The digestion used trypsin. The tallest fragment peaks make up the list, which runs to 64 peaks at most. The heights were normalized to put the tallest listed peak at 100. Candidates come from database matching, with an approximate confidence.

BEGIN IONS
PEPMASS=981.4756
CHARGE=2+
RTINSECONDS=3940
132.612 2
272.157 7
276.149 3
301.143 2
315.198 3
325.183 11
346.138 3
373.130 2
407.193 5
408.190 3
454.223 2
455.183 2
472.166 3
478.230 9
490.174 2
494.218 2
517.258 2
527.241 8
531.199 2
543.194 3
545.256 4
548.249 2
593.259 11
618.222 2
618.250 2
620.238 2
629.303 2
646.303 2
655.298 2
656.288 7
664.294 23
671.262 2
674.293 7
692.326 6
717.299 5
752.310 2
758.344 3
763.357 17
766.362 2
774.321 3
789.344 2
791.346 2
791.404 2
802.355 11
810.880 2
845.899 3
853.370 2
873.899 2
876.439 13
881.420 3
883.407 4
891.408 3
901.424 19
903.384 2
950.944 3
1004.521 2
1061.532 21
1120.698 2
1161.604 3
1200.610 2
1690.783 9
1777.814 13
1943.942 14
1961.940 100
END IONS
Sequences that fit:
* AISASDEQVGQLVADAMEK - 99%
Chemical formula: C81H136N22O32S; Mass error: -2.3 ppm; Matched intensity: 76%; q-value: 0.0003; Observed mass: 1960.937 Da; Order not shown by the fragments: A1-I2, A4-D6, E18-K19
Fragment ions:
276.149  y2
407.193  y3
478.230  y4
593.259  y5
664.294  y6
763.357  y7
876.439  y8
1004.521  y9
1061.532  y10
1690.783  y16
845.899  y16(2+)
1777.814  y17
272.157  b3
545.256  b6
674.293  b7
802.355  b8
901.424  b9
758.344  y14-17(2+)
325.183  b4-18
527.241  b6-18
656.288  b7-18
883.407  b9-18
517.258  a6
646.303  a7
1961.940  parent
373.130  int DEQ